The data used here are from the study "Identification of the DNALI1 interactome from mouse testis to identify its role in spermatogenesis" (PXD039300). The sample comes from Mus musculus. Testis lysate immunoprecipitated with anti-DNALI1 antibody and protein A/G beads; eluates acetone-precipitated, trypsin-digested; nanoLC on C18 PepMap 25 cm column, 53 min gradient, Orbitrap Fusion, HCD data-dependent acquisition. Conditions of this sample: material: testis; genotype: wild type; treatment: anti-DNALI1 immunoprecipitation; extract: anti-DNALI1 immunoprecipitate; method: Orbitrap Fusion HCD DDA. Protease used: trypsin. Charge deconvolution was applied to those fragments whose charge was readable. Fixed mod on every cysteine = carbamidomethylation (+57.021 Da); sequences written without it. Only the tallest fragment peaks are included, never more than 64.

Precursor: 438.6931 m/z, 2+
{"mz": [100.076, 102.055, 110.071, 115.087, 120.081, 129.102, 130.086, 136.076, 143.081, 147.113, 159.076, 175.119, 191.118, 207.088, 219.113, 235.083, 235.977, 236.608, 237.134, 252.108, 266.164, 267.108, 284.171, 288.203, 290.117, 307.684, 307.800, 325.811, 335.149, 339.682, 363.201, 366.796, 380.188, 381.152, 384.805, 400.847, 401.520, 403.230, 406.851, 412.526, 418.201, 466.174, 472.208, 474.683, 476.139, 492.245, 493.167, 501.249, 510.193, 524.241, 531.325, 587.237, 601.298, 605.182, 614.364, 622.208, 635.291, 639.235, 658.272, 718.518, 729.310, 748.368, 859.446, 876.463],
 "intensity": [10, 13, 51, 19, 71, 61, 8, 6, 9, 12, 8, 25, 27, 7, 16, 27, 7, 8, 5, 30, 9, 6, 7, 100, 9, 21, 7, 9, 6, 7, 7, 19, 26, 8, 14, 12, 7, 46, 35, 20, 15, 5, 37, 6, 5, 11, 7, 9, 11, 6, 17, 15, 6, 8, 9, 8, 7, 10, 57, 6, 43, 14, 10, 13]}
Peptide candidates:
1) FAADHCR (firm)
PTMs: only the fixed ones | Formula: C36H53N13O11S | Error: +0.9 ppm | Matched intensity: 31% | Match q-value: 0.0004 | Protein: Pyruvate dehydrogenase E1 component subunit alpha, testis-specific form, mitochondrial (Pdha2, P35487) | Residues: 269-275 | Residues whose order the peaks leave open: none
Fragment matches: 120.08 is Imm-F | 658.27 is y5 | 110.07 is Imm-H | 729.31 is y6 | 472.21 is y3 | 191.12 is a2 | 175.12 is y1 | 219.11 is b2 | 587.24 is y4 | 335.15 is y2